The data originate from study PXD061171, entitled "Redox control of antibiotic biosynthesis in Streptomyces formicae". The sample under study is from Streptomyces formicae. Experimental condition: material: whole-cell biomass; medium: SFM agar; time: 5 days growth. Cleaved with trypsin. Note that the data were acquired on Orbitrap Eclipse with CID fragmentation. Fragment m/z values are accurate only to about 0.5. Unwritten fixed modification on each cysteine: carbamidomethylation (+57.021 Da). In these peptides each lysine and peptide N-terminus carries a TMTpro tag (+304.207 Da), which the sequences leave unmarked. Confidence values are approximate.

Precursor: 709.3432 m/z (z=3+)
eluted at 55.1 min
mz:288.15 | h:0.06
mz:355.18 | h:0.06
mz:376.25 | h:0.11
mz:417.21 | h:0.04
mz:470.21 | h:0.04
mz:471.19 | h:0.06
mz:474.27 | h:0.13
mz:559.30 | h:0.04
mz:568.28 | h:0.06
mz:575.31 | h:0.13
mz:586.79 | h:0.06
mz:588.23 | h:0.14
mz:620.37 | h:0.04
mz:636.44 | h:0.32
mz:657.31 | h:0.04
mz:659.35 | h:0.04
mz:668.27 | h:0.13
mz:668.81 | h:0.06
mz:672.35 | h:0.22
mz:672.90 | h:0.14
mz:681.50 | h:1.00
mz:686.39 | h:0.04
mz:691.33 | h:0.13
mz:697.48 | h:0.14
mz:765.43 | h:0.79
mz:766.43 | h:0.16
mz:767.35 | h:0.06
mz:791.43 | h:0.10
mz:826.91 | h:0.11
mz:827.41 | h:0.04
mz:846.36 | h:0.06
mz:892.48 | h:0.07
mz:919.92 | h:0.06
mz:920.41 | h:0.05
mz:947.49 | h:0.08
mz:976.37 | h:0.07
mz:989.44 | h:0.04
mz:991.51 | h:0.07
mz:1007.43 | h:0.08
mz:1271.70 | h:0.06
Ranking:
1) APYEPEQDTSETGELR (confident)
Modifications: only the fixed ones; Calculated mass: 2125.0136 Da; Share of listed intensity explained: 75%; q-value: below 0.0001; Observed mass: 2125.008 Da
Explained peaks:
376.25,b1
417.21,y3
474.27,y4
559.30,y10-H2O^2+
568.28,y10^2+
575.31,y5
636.44,b3
659.35,b9-H2O^2+
668.27,b9^2+
672.35,y12-H2O^2+
681.50,y12^2+
686.39,y6-H2O
765.43,b4
766.43,b4 isotope
791.43,y7
826.91,b12^2+
846.36,b13-H2O^2+
892.48,y8
919.92,b14^2+
976.37,b15^2+
989.44,y9-H2O
991.51,b6
1007.43,y9